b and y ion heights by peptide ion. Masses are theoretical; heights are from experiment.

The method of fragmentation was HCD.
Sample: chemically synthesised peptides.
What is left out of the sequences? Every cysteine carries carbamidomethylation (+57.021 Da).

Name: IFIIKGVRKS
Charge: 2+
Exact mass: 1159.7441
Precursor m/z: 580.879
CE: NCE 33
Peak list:
(106.050,4) "y1"
(234.145,2) "y2"
(261.160,100) "b2"
(337.719,10) "y6++"
(374.244,44) "b3"
(390.246,4) "y3"
(394.261,14) "y7++"
(450.803,40) "y8++"
(464.311,1) "b8++"
(487.328,4) "b4"
(489.314,4) "y4"
(524.337,46) "y9++"
(528.358,13) "b9++"
(546.336,67) "y5"
(672.444,1) "b6"
(674.431,69) "y6"
(787.515,60) "y7"
(900.599,42) "y8"

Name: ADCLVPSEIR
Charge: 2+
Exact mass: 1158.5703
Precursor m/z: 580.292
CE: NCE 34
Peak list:
(175.119,7) "y1"
(187.071,4) "b2"
(288.203,14) "y2"
(301.169,1) "y5++"
(347.102,31) "b3"
(350.703,1) "y6++"
(417.246,1) "y3"
(460.186,5) "b4"
(487.260,1) "y8++"
(504.278,2) "y4"
(559.254,1) "b5"
(601.330,100) "y5"
(700.399,29) "y6"
(813.483,14) "y7"
(973.514,4) "y8"
(1088.541,1) "y9"

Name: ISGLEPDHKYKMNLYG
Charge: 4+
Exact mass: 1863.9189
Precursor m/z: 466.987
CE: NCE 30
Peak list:
(201.123,42) "b2"
(239.103,59) "y2"
(258.145,43) "b3"
(371.229,6) "b4"
(505.254,3) "b13+++"
(542.948,3) "b14+++"
(577.295,19) "y9++"
(634.808,10) "y10++"
(683.335,38) "y11++"
(700.356,9) "b12++"
(725.365,5) "y6"
(747.856,8) "y12++"
(757.377,100) "b13++"
(804.398,5) "y13++"
(832.909,8) "y14++"
(888.428,5) "y7"
(1016.523,3) "y8"

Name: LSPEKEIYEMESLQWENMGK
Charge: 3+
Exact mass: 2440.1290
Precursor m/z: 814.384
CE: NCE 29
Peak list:
(147.113,23) "y1"
(201.123,45) "b2"
(204.134,31) "y2"
(335.175,15) "y3"
(449.218,30) "y4"
(578.260,42) "y5"
(684.356,11) "b6"
(718.834,11) "b12++"
(764.340,100) "y6"
(797.440,19) "b7"
(892.398,62) "y7"
(960.504,18) "b8"
(1005.482,21) "y8"
(1089.546,33) "b9"
(1092.514,45) "y9"
(1121.014,12) "y18++"
(1221.557,23) "y10"
(1349.629,14) "b11"

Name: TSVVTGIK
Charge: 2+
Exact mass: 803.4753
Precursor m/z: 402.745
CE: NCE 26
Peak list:
(147.113,9) "y1"
(189.087,33) "b2"
(260.197,3) "y2"
(288.155,5) "b3"
(308.705,3) "y6++"
(317.218,11) "y3"
(352.221,1) "y7++"
(387.224,1) "b4"
(418.266,28) "y4"
(517.334,100) "y5"
(616.403,62) "y6"
(703.435,44) "y7"

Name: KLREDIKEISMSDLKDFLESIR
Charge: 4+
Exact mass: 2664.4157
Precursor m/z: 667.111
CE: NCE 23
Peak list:
(175.119,21) "y1"
(288.203,9) "y2"
(442.272,11) "b7++"
(504.278,19) "y4"
(504.280,19) "y8++"
(560.822,63) "y9++"
(563.335,21) "b9++"
(617.362,10) "y5"
(618.335,10) "y10++"
(634.672,13) "b16+++"
(637.668,10) "y16+++"
(642.357,49) "b5"
(675.363,100) "y17+++"
(727.371,12) "y12++"
(764.403,13) "b19+++"
(764.430,13) "y6"
(770.887,22) "y13++"
(773.401,63) "b13++"
(827.429,21) "y14++"
(829.943,17) "b14++"
(879.457,24) "y7"
(891.951,28) "y15++"

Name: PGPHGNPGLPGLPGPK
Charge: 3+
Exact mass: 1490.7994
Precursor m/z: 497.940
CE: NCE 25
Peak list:
(147.113,3) "y1"
(155.081,3) "b2"
(244.166,1) "y2"
(280.632,2) "b6++"
(329.159,3) "b7++"
(333.203,97) "y7++"
(357.670,68) "b8++"
(389.193,2) "b4"
(389.745,2) "y8++"
(398.240,10) "y4"
(414.212,22) "b9++"
(446.215,1) "b5"
(466.782,3) "y10++"
(491.249,2) "b11++"
(511.324,2) "y5"
(560.258,8) "b6"
(568.345,9) "y6"
(665.398,100) "y7"
(673.354,2) "b15++"
(714.332,39) "b8"
(778.482,3) "y8"
(827.416,28) "b9"

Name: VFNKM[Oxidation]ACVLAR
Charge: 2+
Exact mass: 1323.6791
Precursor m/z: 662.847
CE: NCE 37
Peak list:
(175.119,37) "y1"
(246.156,12) "y2"
(247.144,29) "b2"
(359.240,15) "y3"
(361.187,7) "b3"
(458.309,12) "y4"
(482.757,14) "y8++"
(489.282,2) "b4"
(539.778,11) "y9++"
(540.272,4) "b9++"
(613.313,7) "y10++"
(618.339,32) "y5"
(636.317,2) "b5"
(689.376,100) "y6"
(836.412,33) "y7"
(964.507,10) "y8"
(1078.550,9) "y9"
(1079.538,5) "b9"

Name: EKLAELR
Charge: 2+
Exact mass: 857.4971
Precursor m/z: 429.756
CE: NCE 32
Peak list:
(175.119,12) "y1"
(258.145,4) "b2"
(288.203,39) "y2"
(301.187,1) "y5++"
(365.235,6) "y6++"
(371.229,7) "b3"
(417.246,18) "y3"
(442.266,1) "b4"
(488.283,66) "y4"
(601.367,100) "y5"
(729.462,2) "y6"